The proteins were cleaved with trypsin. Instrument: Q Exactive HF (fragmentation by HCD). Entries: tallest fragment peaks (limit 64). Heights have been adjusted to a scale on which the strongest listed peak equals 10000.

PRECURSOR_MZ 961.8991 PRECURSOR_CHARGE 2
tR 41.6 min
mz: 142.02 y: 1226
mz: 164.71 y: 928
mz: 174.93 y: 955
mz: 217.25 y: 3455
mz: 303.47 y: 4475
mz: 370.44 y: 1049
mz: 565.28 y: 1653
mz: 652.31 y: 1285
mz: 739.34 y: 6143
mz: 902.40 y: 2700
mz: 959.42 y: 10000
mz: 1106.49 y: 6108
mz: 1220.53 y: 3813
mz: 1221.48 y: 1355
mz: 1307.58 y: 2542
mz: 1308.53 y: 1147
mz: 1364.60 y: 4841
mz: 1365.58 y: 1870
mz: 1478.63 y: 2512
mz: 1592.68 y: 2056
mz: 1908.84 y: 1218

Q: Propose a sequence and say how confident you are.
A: DSQNNGSNFGYSSNFER
Conf.: high

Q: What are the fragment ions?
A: 652.31 = y5; 739.34 = y6; 902.40 = y7; 959.42 = y8; 1106.49 = y9; 1220.53 = y10; 1307.58 = y11; 1364.60 = y12; 1478.63 = y13; 1592.68 = y14

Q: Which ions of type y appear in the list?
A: y5, y6, y7, y8, y9, y10, y11, y12, y13 and y14.

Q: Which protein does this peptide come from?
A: Eukaryotic initiation factor 4B (eIF4B, Q7PLL3), residues 188 to 204.